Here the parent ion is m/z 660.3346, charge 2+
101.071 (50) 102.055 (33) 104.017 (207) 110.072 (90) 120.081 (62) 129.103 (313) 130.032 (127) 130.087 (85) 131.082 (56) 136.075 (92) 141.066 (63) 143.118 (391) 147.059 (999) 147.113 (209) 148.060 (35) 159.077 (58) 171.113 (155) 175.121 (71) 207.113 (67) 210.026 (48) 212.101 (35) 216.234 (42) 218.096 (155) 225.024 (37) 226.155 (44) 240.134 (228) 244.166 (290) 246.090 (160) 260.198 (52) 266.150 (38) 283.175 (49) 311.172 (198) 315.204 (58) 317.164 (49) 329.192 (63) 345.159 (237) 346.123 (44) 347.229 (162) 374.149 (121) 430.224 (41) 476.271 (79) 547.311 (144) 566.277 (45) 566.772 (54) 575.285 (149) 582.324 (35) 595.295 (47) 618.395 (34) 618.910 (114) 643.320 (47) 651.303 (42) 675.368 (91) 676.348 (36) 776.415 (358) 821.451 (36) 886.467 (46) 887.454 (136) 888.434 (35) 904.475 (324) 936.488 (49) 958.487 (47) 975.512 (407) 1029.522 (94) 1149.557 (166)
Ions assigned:
immonium Q 101.071
immonium E 102.055
y1-H2O 129.103
y1-NH3 130.087
a2 143.118
y1 147.113
b2 171.113
internal-C[Propionamide]A-CO 218.096
internal-C[Propionamide]A 246.090
y2 260.198
a3 317.164
b3 345.159
y3 347.229
internal-C[Propionamide]AQ 374.149
y4 476.271
y5 547.311
y10-H2O(2+) 566.277
y10-NH3(2+) 566.772
y10(2+) 575.285
y6 675.368
y7 776.415
y8-H2O 886.467
y8-NH3 887.454
y8 904.475
y9-NH3 958.487
y9 975.512
y10 1149.557
Leading candidate: GLC[Propionamide]AQTQAESLK
Est. probability: 90%
PTMs: propionamide on C3; Elemental formula: C54H94N16O20S; Explained intensity: 53%; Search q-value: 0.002; Protein's organism: Ectocarpus siliculosus; Order not shown by the fragments: G1-L2

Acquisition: The analysed material came from Ectocarpus siliculosus. Conditions of this sample: strain: Ec32; material: histones from isolated nuclei; extract: acid-extracted histones, SDS-PAGE gel band, protease digest. Digestion protease: trypsin. MS/MS on Q Exactive HF-X, fragmentation by HCD.